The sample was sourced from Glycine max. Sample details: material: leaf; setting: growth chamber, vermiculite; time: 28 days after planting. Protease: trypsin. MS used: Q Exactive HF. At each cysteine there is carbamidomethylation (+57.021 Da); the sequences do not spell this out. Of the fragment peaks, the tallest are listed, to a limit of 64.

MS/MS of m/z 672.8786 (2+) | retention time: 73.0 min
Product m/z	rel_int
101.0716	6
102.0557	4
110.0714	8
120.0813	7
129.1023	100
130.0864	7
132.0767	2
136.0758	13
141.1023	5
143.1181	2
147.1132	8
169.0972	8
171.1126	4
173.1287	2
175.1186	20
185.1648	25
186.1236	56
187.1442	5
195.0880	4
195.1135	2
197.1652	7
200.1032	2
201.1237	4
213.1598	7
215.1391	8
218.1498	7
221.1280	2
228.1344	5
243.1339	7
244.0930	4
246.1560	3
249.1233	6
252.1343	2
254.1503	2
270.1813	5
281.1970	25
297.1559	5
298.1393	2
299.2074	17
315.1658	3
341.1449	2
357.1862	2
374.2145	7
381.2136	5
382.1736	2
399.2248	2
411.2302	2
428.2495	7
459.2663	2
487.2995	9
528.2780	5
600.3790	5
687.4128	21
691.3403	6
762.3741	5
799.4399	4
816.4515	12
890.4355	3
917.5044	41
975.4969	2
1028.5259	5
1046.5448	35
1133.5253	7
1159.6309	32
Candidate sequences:
#1 GKLETESLLQAR - 99%
Mods: none
Formula: C57H101N17O20
Calculated mass: 1343.7409 Da
Explained intensity: 53%
Cleavages seen: 10 of 11
Precursor neutral mass: 1343.743 Da
Order not fixed by the main ion series: G1-K2
Explained peaks:
y_1: 175.1186
y_2: 246.1560
y_3: 374.2145
y_4: 487.2995
y_5: 600.3790
y_6: 687.4128
y_7: 816.4515
y_8: 917.5044
y_9: 1046.5448
y_10: 1159.6309
b_2: 186.1236
b_3: 299.2074
b_4: 428.2495
y_3-NH3: 357.1862
b_2-NH3: 169.0972
b_3-H2O: 281.1970
int SL-CO: 173.1287
int QA: 200.1032
int SL: 201.1237
int LE-CO: 215.1391
int LE: 243.1339
imm Q: 101.0716
imm E: 102.0557